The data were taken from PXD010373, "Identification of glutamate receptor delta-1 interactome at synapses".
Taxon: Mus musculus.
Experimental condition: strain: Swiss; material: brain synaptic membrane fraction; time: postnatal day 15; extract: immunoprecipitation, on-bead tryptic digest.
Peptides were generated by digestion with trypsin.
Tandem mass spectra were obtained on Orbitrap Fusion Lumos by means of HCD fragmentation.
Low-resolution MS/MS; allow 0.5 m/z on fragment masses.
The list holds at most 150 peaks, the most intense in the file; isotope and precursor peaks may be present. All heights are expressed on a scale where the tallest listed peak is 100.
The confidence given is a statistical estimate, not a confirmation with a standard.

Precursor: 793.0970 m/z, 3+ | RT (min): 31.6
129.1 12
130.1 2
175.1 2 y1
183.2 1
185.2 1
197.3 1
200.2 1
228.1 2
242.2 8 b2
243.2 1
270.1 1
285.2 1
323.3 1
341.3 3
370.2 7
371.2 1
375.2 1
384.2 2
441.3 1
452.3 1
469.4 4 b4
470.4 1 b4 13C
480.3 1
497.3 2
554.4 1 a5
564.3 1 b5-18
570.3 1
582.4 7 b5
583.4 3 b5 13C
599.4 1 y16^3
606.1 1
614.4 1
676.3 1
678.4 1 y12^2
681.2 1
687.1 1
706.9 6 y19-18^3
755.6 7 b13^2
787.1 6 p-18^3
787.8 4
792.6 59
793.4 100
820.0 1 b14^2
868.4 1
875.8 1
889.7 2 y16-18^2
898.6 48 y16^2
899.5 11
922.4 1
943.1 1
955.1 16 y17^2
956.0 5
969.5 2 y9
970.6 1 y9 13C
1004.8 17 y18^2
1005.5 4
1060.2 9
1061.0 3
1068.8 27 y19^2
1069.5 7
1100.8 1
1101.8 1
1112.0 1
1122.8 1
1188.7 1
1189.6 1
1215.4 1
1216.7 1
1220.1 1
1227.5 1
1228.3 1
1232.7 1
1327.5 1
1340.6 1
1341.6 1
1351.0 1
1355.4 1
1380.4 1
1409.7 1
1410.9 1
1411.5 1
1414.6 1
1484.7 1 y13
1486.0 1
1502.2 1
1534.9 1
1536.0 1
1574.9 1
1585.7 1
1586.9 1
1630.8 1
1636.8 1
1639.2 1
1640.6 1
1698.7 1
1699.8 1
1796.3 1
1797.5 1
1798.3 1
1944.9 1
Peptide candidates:
* LKQVIPLTEEEKTEHGVAAER 99%
Elemental formula: C103H173N29O35 | Share of listed intensity explained: 38% | Bond coverage: 10 of 20 | Protein's organism: Mus musculus | Measured neutral mass: 2376.269 Da | Order not shown by the fragments: L1-K2, P6-T8, E10-K12, H15-E20